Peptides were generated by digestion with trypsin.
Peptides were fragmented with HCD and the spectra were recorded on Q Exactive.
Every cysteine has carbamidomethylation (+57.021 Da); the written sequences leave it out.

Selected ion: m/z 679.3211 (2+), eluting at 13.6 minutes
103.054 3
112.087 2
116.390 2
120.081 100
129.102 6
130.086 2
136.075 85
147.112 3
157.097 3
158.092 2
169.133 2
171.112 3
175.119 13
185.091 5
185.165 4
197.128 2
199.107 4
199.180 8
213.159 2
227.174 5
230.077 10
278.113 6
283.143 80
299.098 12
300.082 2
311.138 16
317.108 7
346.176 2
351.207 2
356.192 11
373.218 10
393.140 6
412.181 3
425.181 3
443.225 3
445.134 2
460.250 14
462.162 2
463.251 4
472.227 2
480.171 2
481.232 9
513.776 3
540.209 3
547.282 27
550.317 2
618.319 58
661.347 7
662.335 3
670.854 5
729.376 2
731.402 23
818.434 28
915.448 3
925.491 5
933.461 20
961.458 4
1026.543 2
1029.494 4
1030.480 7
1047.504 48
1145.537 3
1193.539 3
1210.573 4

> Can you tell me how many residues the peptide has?
Number of residues: 12.

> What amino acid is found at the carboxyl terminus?
R = arginine.

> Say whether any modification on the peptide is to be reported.
No modification to report.

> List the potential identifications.
FYNDSIASSPTR, high

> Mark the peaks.
112.087,immonium R-NH3
120.081,immonium F
136.075,immonium Y
157.097,int(SP-CO)
158.092,y1-NH3
171.112,int(PT-CO)
175.119,y1
185.091,int(SP)
199.107,int(PT)
230.077,int(ND)
278.113,int(YN)
283.143,a2
299.098,int(NDS-H2O)
311.138,b2
317.108,int(NDS)
356.192,y3-NH3
373.218,y3
393.140,int(YND)
425.181,b3
443.225,y4-NH3
460.250,y4
480.171,int(YNDS)
540.209,b4
547.282,y5
618.319,y6
731.402,y7
818.434,y8
915.448,y9-H2O
933.461,y9
1029.494,y10-H2O
1030.480,y10-NH3
1047.504,y10
1193.539,y11-NH3
1210.573,y11